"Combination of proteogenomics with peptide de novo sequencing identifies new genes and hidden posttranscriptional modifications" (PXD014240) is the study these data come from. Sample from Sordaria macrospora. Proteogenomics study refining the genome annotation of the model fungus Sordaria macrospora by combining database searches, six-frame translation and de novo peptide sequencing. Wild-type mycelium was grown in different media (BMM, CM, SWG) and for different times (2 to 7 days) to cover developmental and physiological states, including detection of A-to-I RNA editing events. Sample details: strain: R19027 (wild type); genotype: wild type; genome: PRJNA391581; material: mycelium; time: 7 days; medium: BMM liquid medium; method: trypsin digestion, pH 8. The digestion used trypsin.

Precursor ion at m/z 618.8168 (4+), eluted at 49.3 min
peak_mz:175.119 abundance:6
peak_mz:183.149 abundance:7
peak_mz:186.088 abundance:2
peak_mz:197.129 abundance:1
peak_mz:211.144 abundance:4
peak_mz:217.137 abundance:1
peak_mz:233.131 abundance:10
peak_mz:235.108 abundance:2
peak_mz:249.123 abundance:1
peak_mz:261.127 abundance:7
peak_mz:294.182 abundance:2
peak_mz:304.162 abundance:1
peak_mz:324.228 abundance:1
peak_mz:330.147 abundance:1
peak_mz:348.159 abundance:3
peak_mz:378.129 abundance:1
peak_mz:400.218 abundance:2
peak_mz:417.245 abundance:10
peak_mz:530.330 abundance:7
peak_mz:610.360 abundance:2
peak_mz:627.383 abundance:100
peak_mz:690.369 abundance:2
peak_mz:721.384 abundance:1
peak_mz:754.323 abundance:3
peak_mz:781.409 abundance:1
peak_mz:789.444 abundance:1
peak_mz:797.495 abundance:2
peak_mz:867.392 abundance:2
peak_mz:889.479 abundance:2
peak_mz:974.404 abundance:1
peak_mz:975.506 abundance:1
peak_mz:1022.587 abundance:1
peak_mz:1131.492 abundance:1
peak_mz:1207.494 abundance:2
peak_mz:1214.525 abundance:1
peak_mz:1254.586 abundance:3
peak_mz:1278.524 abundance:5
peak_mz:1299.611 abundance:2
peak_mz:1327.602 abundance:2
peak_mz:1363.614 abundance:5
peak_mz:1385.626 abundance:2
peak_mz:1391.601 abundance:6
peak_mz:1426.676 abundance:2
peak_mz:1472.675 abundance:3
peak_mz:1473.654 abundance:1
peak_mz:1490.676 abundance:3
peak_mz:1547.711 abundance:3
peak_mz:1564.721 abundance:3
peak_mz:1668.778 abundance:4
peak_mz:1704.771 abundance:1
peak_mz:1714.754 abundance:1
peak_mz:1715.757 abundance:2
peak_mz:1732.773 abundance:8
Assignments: 175.12 is y(1) | 304.16 is y(2) | 417.25 is y(3) | 530.33 is y(4) | 627.38 is y(5) | 797.50 is y(7) | 261.13 is b(2) | 348.16 is b(3) | 1207.49 is b(10) | 1278.52 is b(11) | 1391.60 is b(12) | 1490.68 is b(13) | 1547.71 is b(14) | 1732.77 is b(16) | 400.22 is y(3)-NH3 | 610.36 is y(5)-NH3 | 197.13 is b(2)-CH4SO | 330.15 is b(3)-H2O | 1214.53 is b(11)-CH4SO | 1426.68 is b(13)-CH4SO | 1472.68 is b(13)-H2O | 1473.65 is b(13)-NH3 | 1668.78 is b(16)-CH4SO | 1714.75 is b(16)-H2O | 1715.76 is b(16)-NH3 | 233.13 is a(2) | 1363.61 is a(12) | 183.15 is int IP-CO | 186.09 is int GQ | 211.14 is int IP | 324.23 is int IPI
Rank 1: M(+15.99)LSMSNM(+15.99)KHDAIVGQGIPIIER (tentative) / M(+15.99)LSM(+15.99)SNMKHDAIVGQGIPIIER (tentative)
From protein: GTP cyclohydrolase II (SMACR_07018, A0A8S8ZCW7)
Taxon: Sordaria macrospora
Measured neutral mass: 2471.238 Da